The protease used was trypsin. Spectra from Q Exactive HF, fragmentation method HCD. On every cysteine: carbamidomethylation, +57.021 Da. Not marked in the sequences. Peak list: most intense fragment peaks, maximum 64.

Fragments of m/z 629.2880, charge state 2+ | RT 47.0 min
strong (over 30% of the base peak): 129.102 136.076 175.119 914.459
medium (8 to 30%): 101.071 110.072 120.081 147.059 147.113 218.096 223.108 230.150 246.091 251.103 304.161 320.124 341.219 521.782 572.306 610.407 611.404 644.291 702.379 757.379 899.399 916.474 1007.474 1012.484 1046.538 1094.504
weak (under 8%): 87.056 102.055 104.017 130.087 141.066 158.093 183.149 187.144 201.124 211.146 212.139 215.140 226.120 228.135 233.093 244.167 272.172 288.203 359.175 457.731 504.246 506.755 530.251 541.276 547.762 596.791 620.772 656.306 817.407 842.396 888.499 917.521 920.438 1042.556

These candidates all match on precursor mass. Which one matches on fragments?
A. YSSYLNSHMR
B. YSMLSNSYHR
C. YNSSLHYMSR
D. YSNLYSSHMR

A, namely YSSYLNSHMR.

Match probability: 0.99
Labelled peaks: 175.119 is y1 | 530.251 is y4 | 644.291 is y5 | 757.379 is y6 | 920.438 is y7 | 1007.474 is y8 | 504.246 is y8²⁺ | 1094.504 is y9 | 547.762 is y9²⁺ | 251.103 is b2 | 158.093 is y1-NH3 | 233.093 is b2-H2O | 320.124 is b3-H2O | 223.108 is a2 | 620.772 is precursor-NH3²⁺ | 87.056 is imm(N) | 110.072 is imm(H) | 136.076 is imm(Y)